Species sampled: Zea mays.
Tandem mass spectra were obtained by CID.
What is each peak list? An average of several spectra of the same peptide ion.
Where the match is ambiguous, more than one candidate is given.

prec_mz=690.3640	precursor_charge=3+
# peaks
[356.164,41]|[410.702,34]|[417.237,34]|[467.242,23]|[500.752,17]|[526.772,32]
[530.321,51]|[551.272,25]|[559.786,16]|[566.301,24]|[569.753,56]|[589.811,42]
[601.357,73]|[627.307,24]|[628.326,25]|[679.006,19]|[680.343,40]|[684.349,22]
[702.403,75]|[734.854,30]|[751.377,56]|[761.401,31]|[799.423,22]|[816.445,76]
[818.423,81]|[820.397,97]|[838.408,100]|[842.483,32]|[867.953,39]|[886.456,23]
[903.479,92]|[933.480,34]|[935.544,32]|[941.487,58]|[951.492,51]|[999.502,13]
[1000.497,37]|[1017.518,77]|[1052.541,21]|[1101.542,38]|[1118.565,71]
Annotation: 417.237 -> y3 | 530.321 -> y4 | 601.357 -> y5 | 702.403 -> y6 | 816.445 -> y7 | 903.479 -> y8 | 1017.518 -> y9 | 1118.565 -> y10 | 559.786 -> y10++ | 999.502 -> y18++ | 356.164 -> b3 | 566.301 -> b5 | 680.343 -> b6 | 751.377 -> b7 | 838.408 -> b8 | 951.492 -> b9 | 1052.541 -> b10 | 526.772 -> b10++ | 627.307 -> b12++ | 734.854 -> b14++ | 799.423 -> y7-NH3 | 886.456 -> y8-NH3 | 1000.497 -> y9-NH3 | 500.752 -> y9-NH3++ | 1101.542 -> y10-NH3 | 551.272 -> y10-NH3++ | 820.397 -> b8-H2O | 410.702 -> b8-H2O++ | 933.480 -> b9-H2O | 467.242 -> b9-H2O++
Assignment: AHFPINASITNSNTAIEIR (confidence 99%)
Modified residues: none
Elemental formula: C90H145N27O29
Matched intensity: 76%
Bonds covered: 14 of 18
Order taken from the database: H2-F3, P4-I5, E17-R19